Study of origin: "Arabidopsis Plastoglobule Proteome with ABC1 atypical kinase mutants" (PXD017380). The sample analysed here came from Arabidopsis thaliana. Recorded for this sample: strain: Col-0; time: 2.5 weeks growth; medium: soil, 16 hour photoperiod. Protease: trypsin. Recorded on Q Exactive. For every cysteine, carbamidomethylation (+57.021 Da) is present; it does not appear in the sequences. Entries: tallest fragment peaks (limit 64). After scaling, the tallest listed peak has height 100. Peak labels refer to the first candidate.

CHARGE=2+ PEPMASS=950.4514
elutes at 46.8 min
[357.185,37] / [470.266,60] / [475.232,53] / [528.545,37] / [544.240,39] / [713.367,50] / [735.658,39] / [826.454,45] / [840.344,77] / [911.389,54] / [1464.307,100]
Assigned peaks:
* 840.344 = y7
* 470.266 = b4
* 911.389 = y8
* 826.454 = b7
ID: LIDQLGWYAPTFESME
ID confidence: 90%
Elemental formula: C88H126N18O27S; Mass error: +6.4 ppm; Backbone bonds with an ion: 4 of 15; Observed mass: 1898.888 Da; Order taken from the database: L1-Q4, L5-W7, P10-E16